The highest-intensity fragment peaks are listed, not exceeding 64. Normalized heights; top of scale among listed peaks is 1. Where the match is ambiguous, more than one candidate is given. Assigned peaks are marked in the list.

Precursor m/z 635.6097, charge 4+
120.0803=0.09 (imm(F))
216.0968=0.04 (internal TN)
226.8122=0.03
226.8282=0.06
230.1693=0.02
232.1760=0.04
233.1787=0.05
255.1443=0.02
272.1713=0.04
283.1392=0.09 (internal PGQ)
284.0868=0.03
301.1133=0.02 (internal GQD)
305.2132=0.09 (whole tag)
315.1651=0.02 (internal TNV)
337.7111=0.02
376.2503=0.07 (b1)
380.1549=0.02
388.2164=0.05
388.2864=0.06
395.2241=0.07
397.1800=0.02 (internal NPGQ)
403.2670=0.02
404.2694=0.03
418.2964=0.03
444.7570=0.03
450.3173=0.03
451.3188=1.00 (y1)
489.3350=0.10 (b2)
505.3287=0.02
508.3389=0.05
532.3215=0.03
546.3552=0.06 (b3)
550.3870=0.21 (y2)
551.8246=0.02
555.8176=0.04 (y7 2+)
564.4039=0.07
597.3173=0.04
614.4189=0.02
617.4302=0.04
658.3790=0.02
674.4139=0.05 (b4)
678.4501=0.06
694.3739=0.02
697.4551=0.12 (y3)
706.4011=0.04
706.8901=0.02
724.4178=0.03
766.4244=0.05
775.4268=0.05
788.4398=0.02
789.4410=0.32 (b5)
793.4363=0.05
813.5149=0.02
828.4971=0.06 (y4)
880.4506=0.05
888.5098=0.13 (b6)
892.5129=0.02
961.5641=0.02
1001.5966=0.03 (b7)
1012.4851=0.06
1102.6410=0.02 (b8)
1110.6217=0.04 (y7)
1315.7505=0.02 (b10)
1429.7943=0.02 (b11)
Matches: {"(+304.21)-ALGQDVLTNVNPGQMFVK(+304.21)": "99%"}
Molecular formula: C101[13C]14H189N25[15N]4O32S | Precursor error: -1.1 ppm | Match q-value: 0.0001 | Observed mass: 2538.410 Da

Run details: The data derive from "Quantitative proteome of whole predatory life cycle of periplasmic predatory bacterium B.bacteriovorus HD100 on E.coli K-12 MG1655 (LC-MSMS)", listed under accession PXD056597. The material is from Bdellovibrio bacteriovorus HD100. Sample conditions: strain: HD100 and K-12 MG1655; material: cell pellet; genotype: wild type; medium: Ca/HEPES buffer. Proteolytic enzyme: trypsin. Instrument used: Orbitrap Fusion Lumos.